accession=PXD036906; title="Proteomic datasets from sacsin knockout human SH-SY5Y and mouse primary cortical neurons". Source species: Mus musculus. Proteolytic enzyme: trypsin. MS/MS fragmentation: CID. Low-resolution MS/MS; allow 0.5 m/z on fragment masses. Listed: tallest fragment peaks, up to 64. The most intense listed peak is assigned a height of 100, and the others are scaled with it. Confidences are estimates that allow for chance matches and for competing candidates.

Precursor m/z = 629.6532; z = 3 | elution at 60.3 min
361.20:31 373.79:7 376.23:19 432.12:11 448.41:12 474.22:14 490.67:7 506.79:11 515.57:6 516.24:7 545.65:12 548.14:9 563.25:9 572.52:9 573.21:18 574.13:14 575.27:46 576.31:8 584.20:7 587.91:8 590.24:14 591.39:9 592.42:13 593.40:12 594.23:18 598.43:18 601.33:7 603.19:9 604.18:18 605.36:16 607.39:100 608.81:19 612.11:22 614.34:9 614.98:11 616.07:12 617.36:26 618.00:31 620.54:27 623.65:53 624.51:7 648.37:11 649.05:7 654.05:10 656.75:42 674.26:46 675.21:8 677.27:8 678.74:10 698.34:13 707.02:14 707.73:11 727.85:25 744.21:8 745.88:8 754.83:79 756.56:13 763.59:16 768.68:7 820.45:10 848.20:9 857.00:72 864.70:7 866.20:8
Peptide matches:
- [TMT6plex]-TSTASSGDNYVTLWR - 0.90
Modifications: a TMT 6/10/11-plex tag on the N-terminus; Formula: C79[13C]4H128N21[15N]O28; Theoretical neutral mass: 1885.9373 Da; Precursor mass error: +0.3 ppm; Cleavages seen: 7 of 14; Protein: Protein furry homolog (Fry, E9Q8I9); Species: Mus musculus; Observed mass: 1885.938 Da
Peak annotations:
361.20 31 y2
373.79 7 n/a
376.23 19 n/a
432.12 11 n/a
448.41 12 n/a
474.22 14 y3
490.67 7 n/a
506.79 11 n/a
515.57 6 n/a
516.24 7 n/a
545.65 12 n/a
548.14 9 n/a
563.25 9 n/a
572.52 9 n/a
573.21 18 n/a
574.13 14 n/a
575.27 46 y4
576.31 8 y4 iso1
584.20 7 n/a
587.91 8 n/a
590.24 14 b4
591.39 9 n/a
592.42 13 n/a
593.40 12 n/a
594.23 18 n/a
598.43 18 n/a
601.33 7 n/a
603.19 9 n/a
604.18 18 n/a
605.36 16 n/a
607.39 100 b10^2
608.81 19 n/a
612.11 22 n/a
614.34 9 n/a
614.98 11 n/a
616.07 12 n/a
617.36 26 n/a
618.00 31 n/a
620.54 27 n/a
623.65 53 precursor-H2O^3
624.51 7 n/a
648.37 11 n/a
649.05 7 n/a
654.05 10 n/a
656.75 42 b11^2
674.26 46 y5
675.21 8 y5 iso1
677.27 8 b5
678.74 10 n/a
698.34 13 n/a
707.02 14 n/a
707.73 11 n/a
727.85 25 n/a
744.21 8 n/a
745.88 8 n/a
754.83 79 b13-H2O^2
756.56 13 n/a
763.59 16 n/a
768.68 7 n/a
820.45 10 n/a
848.20 9 n/a
857.00 72 b14^2
864.70 7 n/a
866.20 8 n/a